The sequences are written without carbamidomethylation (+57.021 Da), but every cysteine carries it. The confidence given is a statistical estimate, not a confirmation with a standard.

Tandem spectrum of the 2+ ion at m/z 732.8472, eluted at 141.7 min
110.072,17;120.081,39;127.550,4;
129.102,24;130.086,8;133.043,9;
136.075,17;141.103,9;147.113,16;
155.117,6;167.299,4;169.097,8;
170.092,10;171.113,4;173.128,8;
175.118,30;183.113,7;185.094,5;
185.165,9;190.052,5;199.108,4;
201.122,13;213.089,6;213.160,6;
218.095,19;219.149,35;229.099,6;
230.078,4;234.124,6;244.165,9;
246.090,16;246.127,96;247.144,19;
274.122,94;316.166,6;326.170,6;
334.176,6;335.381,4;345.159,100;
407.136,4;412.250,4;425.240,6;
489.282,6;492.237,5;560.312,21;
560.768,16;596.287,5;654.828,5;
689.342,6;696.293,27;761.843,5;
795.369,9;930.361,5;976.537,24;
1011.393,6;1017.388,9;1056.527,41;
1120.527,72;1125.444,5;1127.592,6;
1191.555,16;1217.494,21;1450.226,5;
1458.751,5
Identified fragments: y1 at 147.11; y5 at 492.24; y7 at 696.29; y8 at 795.37; y11 at 1120.53; y11²⁺ at 560.77; y12 at 1191.56; y12²⁺ at 596.29; b2 at 274.12; b3 at 345.16; y1-H2O at 129.10; y1-NH3 at 130.09; y11-CH4SO at 1056.53; a1 at 133.04; a2 at 246.13; internal AP-CO at 141.10; internal AP at 169.10; internal PD-CO at 185.09; internal LV-CO at 185.17; internal PD at 213.09; internal LV at 213.16; internal PDL at 326.17; internal PDLV at 425.24
Best candidate: CLAPDLVGM[Oxidation]GNSSK
Reliability: 0.90
Mods: oxidation on M9; Monoisotopic mass: 1463.6749 Da; Mass error: +3.4 ppm; Share of listed intensity explained: 58%; Bonds covered: 6 of 13; Protein: AB hydrolase-1 domain-containing protein (TRIADDRAFT_64295, B3S950); Measured neutral mass: 1463.680 Da; Residues the ladder does not order: C1-L2, P4-L6, G8-M9, G10-S13

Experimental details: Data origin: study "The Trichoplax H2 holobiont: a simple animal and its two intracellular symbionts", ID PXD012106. Species sampled: Trichoplax sp. H2. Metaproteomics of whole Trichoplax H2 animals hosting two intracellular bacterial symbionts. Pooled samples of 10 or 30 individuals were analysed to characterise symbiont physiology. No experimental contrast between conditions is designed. Experimental condition: material: whole animals. The sample was digested using trypsin. Acquired on Q Exactive with HCD.